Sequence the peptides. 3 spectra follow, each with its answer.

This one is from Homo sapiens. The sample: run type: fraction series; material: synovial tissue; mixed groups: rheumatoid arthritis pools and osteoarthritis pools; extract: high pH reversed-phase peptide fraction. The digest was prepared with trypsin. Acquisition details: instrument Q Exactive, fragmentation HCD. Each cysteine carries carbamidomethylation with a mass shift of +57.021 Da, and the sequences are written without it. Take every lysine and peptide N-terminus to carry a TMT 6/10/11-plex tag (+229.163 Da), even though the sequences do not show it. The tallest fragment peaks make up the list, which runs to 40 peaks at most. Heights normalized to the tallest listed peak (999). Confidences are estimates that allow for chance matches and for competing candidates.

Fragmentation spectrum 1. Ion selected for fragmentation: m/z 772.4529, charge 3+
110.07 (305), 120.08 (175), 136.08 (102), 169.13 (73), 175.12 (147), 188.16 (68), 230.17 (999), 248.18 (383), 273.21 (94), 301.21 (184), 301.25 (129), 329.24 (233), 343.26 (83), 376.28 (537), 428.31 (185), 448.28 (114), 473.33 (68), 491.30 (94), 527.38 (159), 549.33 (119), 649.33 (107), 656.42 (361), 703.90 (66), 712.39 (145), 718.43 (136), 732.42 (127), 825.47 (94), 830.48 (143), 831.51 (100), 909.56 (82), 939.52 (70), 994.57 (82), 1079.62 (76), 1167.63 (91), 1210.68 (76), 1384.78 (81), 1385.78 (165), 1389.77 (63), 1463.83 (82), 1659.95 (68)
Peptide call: VVVEPVGPVGFKPETFR
Assignment confidence: 0.90
Close rivals: n/a
Modifications: only the fixed ones | Calculated monoisotopic mass: 2314.3455 Da | Error: -3.7 ppm | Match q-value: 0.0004 | From protein: Large ribosomal subunit protein mL37 (MRPL37, Q9BZE1)
Fragment ions:
- 120.08: immonium F
- 175.12: y1
- 230.17: intact tag
- 301.25: a1
- 329.24: b1
- 428.31: b2
- 527.38: b3
- 649.33: y5
- 656.42: b4
- 703.90: y10++
- 732.42: y11++
- 830.48: y13++
- 909.56: b7
- 1210.68: y8
- 1389.77: y10-NH3
- 1463.83: y11
- 1659.95: y13

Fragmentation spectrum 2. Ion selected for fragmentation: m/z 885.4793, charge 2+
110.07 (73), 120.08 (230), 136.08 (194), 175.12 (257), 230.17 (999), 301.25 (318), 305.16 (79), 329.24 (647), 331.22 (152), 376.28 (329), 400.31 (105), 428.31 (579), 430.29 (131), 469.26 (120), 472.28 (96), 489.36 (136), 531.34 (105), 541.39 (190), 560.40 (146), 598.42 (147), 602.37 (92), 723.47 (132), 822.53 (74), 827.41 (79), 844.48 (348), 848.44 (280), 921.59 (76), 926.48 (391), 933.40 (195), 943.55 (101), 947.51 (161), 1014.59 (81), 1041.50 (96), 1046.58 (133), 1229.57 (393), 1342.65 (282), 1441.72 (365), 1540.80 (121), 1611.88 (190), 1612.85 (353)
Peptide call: VVIGMDVAASEFFR
Assignment confidence: 0.99
Close rivals: n/a
Modifications: only the fixed ones | Calculated monoisotopic mass: 1768.9385 Da | Error: +3.1 ppm | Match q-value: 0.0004 | From protein: Alpha-enolase (ENO1, P06733)
Fragment ions:
- 120.08: immonium F
- 175.12: y1
- 230.17: intact tag
- 301.25: a1
- 305.16: y2-NH3
- 329.24: b1
- 400.31: a2
- 428.31: b2
- 469.26: y3
- 541.39: b3
- 598.42: b4
- 827.41: y7
- 844.48: b6
- 926.48: y8
- 943.55: b7
- 1014.59: b8
- 1041.50: y9
- 1229.57: y11
- 1342.65: y12
- 1441.72: y13

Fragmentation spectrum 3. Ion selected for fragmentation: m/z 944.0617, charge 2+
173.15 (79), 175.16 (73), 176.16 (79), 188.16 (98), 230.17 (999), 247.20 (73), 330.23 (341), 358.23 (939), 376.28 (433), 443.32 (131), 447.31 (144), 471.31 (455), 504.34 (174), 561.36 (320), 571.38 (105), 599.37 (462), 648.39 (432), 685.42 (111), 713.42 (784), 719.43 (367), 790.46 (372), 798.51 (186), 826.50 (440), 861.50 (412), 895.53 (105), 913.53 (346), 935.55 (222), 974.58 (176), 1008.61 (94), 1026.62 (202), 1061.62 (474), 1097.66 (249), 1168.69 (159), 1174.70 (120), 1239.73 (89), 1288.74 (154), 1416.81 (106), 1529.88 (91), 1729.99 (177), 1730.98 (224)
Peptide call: QLQNISLAAASGGAK
Assignment confidence: 0.99
Close rivals: n/a
Modifications: only the fixed ones | Calculated monoisotopic mass: 1886.0991 Da | Error: +5.2 ppm | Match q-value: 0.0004 | From protein: Cytoplasmic dynein 1 heavy chain 1 (DYNC1H1, Q14204)
Fragment ions:
- 230.17: intact tag
- 330.23: a1
- 358.23: b1
- 376.28: y1
- 443.32: a2
- 447.31: y2
- 471.31: b2
- 504.34: y3
- 561.36: y4
- 571.38: a3
- 599.37: b3
- 648.39: y5
- 685.42: a4
- 713.42: b4
- 719.43: y6
- 790.46: y7
- 798.51: a5
- 826.50: b5
- 861.50: y8
- 895.53: b6-H2O
- 913.53: b6
- 935.55: precursor-NH3++
- 974.58: y9
- 1008.61: b7-H2O
- 1026.62: b7
- 1061.62: y10
- 1097.66: b8
- 1168.69: b9
- 1174.70: y11
- 1239.73: b10
- 1288.74: y12
- 1416.81: y13
- 1529.88: y14